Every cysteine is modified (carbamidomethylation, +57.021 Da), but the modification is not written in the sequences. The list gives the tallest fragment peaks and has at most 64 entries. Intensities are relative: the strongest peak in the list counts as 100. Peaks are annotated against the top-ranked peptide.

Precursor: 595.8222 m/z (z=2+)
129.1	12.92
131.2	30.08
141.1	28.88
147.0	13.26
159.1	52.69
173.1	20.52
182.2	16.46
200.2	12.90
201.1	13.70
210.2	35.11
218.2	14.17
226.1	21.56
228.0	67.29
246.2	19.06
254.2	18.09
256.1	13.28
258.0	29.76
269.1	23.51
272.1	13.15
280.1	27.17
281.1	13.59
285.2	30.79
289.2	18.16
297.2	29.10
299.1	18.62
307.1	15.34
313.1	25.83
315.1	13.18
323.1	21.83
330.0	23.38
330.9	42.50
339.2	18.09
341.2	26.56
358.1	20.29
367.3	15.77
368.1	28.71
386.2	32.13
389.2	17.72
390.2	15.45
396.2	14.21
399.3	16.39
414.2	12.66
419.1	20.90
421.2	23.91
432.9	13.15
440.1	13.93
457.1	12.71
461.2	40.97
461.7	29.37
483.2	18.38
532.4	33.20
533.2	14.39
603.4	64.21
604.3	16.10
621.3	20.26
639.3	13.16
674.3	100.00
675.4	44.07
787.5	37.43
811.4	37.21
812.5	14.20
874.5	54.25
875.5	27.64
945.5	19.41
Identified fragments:
- y1+, 147.0
- y2+, 218.2
- y3+, 289.2
- y5+, 461.2
- y6+, 532.4
- y7+, 603.4
- y8+, 674.3
- y9+, 787.5
- y10+, 874.5
- y11+, 945.5
- b2+, 159.1
- b3+, 246.2
- y2-H2O+, 200.2
- b2-H2O+, 141.1
- b3-H2O+, 228.0
- b4-H2O+, 299.1
- b5-H2O+, 386.2
- a2+, 131.2
- y7+ isotope, 604.3
- y8+ isotope, 675.4
- y10+ isotope, 875.5
Candidates:
1. GTSASLAAAATAAK [99%]
Chemical formula: C49H87N15O19; Calculated mass: 1189.6303 Da; Precursor mass error: -0.4 ppm; Share of listed intensity explained: 46%; Backbone bonds with an ion: 11 of 13; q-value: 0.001; Protein: Uncharacterized protein (CHLRE_03g162150v5, A0A2K3DWH3); Protein positions: 648-661; Organism: Chlamydomonas reinhardtii; Order not shown by the fragments: G1-T2, A10-T11

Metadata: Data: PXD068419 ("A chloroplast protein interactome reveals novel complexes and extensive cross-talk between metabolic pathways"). Taxon: Chlamydomonas reinhardtii. Affinity purification-mass spectrometry of Venus-3xFLAG-tagged chloroplast proteins in Chlamydomonas reinhardtii was used to map chloroplast protein-protein interactions. Each tagged bait line was purified twice from independently grown cultures, and co-purifying proteins were identified by LC-MS/MS. Experimental condition: material: cells; genotype: expressing Venus-3xFLAG-tagged chloroplast protein; treatment: anti-FLAG affinity purification; medium: TP medium, air bubbling, 150 umol photons m-2 s-1 light; extract: FLAG pull-down eluate, in-gel tryptic digest. Digested with trypsin. Tandem mass spectra were obtained on Orbitrap Fusion Lumos. Low-resolution MS/MS; allow 0.5 m/z on fragment masses.